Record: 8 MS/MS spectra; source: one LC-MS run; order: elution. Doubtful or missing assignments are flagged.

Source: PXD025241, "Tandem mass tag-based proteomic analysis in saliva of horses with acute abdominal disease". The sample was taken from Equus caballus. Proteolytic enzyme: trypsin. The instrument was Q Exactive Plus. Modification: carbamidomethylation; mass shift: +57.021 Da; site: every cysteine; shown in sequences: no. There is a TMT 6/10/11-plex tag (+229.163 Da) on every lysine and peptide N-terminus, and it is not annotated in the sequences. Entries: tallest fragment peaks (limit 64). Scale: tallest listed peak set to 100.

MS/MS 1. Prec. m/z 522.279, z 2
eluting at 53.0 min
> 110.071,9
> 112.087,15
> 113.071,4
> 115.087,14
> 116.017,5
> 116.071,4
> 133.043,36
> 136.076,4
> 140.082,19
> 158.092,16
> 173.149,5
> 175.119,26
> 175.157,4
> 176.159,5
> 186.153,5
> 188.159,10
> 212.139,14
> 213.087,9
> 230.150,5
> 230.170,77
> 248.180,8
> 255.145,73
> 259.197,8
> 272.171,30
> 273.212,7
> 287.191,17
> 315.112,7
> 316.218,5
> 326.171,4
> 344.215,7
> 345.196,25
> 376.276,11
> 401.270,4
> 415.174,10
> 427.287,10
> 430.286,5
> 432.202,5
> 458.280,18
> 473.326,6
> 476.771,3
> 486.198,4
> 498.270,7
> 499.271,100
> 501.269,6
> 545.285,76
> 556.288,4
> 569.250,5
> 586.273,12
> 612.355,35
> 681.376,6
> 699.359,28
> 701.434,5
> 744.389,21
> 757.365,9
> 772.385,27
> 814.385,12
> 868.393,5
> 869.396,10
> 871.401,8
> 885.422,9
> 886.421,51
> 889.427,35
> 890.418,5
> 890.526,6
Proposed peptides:
1. GPDLCPR [60%]
Interpreted peaks:
112.087 immonium R-NH3
133.043 immonium C(cam)
158.092 y(1)-NH3
175.119 y(1)
213.087 int PD
230.170 cleaved tag
255.145 y(2)-NH3
259.197 a(1)
272.171 y(2)
287.191 b(1)
326.171 int PDL
415.174 y(3)-NH3
432.202 y(3)
486.198 int PDLC
499.271 b(3)
545.285 y(4)
612.355 b(4)
744.389 a(5)
757.365 y(6)
772.385 b(5)

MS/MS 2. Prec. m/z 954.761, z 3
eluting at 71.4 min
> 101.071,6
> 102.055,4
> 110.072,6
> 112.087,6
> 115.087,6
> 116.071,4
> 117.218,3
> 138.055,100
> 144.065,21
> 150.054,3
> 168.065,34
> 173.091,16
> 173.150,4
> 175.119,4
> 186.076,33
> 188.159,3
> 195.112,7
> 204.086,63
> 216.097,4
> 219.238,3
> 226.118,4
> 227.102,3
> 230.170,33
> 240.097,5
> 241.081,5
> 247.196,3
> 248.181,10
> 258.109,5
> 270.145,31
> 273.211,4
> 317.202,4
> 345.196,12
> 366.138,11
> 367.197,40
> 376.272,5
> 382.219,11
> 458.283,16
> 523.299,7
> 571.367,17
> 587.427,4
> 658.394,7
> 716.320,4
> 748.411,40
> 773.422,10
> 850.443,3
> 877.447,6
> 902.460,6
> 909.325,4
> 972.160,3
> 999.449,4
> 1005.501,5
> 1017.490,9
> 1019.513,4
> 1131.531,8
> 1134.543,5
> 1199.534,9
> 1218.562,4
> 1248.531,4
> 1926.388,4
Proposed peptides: unidentified

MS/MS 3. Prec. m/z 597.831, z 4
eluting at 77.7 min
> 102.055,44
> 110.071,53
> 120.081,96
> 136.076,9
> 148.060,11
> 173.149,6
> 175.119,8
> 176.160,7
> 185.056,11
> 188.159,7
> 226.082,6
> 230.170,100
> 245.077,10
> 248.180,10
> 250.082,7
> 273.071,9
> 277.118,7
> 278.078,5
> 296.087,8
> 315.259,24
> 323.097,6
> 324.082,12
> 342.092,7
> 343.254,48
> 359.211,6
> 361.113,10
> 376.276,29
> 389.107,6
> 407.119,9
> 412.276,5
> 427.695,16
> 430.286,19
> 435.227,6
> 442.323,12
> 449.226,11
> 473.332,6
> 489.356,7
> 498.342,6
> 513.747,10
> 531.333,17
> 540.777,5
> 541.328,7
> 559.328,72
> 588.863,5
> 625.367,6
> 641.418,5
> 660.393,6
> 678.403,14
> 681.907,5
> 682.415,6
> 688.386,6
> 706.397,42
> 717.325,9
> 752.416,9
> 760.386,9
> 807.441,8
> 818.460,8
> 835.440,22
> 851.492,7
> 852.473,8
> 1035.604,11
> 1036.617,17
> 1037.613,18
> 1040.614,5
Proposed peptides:
1. IAGCEHELLKENCK [65%]
Interpreted peaks:
102.055 immonium E
110.071 immonium H
230.170 cleaved tag
315.259 a(1)
343.254 b(1)
376.276 y(1)
449.226 b(6)++
513.747 b(7)++
625.367 y(6)++
681.907 y(7)++
682.415 y(7)++ M+1
760.386 b(5)

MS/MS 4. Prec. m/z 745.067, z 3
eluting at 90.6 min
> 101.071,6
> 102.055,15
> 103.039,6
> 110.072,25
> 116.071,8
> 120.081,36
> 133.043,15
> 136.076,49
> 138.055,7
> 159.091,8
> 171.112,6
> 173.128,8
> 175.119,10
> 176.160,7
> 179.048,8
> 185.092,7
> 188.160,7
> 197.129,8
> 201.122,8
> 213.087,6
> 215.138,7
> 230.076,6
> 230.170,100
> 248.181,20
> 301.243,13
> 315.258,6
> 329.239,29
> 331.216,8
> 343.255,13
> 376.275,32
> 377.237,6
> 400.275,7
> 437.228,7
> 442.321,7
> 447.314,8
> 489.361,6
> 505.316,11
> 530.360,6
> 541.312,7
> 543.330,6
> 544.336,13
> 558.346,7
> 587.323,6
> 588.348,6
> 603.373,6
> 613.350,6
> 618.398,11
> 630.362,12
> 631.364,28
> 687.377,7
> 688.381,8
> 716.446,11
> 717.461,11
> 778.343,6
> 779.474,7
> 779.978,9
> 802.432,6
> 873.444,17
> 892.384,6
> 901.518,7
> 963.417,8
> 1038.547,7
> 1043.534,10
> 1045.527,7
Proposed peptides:
1. VPDFNENCPTIVLEK [85%]
Molecular formula: C94[13C]8H163N21[15N]2O30S
Cleavages seen: 9 of 14
Protein match: Desmoglein 3 (DSG3, F6ZT82)
Location: 485-499
Order not fixed by the main ion series: P2-D3, E6-N7, C8-I11
Interpreted peaks:
102.055 immonium E
120.081 immonium F
133.043 immonium C(cam)
230.170 cleaved tag
301.243 a(1)
329.239 b(1)
376.275 y(1)
505.316 y(2)
541.312 b(3)
618.398 y(3)
688.381 b(4)
717.461 y(4)
802.432 b(5)
1045.527 b(7)

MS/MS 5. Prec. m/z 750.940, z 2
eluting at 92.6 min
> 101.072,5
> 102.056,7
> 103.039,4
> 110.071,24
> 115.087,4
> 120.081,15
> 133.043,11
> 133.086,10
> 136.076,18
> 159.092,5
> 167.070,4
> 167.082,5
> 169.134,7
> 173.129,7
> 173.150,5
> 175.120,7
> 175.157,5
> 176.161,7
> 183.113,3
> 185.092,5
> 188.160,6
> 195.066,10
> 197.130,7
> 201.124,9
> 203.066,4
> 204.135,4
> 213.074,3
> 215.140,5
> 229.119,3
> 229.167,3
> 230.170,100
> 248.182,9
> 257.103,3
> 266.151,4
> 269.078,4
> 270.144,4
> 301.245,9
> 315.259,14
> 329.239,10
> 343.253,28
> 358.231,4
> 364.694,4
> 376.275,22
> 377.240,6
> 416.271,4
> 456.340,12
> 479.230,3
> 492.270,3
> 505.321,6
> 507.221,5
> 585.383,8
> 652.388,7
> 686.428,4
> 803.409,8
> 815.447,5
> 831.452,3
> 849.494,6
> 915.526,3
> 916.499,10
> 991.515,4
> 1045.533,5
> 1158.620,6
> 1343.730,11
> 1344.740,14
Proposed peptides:
1. IIETYFEK [95%]
Molecular formula: C66[13C]8H115N11[15N]2O19
Cleavages seen: 7 of 7
Protein match: VWFD domain-containing protein (F6WJD5)
Location: 222-229
Order not fixed by the main ion series: none
Interpreted peaks:
102.056 immonium E
120.081 immonium F
136.076 immonium Y
230.170 cleaved tag
315.259 a(1)
343.253 b(1)
376.275 y(1)
456.340 b(2)
505.321 y(2)
585.383 b(3)
652.388 y(3)
686.428 b(4)
815.447 y(4)
849.494 b(5)
916.499 y(5)
1045.533 y(6)
1158.620 y(7)

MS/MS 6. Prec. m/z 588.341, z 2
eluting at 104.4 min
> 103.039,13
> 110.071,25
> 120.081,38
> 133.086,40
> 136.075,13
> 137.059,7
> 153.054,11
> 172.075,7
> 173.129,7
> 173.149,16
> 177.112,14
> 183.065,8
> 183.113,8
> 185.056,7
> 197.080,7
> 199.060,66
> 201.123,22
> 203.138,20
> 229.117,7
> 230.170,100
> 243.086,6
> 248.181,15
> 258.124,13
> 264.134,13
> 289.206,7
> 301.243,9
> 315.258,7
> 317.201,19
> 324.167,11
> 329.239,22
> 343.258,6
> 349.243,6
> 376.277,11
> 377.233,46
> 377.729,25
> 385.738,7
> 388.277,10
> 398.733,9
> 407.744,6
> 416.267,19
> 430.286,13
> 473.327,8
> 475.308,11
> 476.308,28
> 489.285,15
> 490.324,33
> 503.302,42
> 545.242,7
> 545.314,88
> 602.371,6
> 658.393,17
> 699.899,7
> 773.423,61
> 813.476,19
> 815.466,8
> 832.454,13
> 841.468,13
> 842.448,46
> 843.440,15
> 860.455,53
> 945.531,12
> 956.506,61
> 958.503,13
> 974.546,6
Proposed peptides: not identified

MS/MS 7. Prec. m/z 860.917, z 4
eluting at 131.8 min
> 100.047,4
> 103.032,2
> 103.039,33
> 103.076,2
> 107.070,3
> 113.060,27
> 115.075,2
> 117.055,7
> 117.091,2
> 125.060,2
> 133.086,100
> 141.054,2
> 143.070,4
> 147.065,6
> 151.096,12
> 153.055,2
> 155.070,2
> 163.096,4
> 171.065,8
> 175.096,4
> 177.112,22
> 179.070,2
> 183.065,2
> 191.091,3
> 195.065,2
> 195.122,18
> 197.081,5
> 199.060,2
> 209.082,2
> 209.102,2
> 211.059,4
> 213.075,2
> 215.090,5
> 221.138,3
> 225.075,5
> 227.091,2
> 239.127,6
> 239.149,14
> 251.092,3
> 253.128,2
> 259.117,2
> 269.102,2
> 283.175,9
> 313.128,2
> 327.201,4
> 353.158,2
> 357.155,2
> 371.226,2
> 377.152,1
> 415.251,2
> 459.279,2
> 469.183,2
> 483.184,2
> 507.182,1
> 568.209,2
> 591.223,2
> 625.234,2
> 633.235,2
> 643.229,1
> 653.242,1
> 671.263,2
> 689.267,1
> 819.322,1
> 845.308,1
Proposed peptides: not identified

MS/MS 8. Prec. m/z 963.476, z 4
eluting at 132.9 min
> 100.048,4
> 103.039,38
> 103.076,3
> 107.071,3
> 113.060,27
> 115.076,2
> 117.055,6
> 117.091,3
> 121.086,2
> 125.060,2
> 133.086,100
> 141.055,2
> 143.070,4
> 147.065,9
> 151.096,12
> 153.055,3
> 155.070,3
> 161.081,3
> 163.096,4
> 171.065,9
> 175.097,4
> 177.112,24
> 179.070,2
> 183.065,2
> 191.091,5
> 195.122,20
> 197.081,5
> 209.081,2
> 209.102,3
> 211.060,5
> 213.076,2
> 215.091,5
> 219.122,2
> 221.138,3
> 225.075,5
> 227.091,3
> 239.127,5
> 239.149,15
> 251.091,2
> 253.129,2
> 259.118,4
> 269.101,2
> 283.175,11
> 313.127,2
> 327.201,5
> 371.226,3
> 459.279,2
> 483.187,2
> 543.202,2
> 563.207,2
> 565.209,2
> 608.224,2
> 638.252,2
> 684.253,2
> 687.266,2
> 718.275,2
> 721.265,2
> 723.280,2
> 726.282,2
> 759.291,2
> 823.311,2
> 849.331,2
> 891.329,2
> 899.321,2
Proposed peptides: no peptide assigned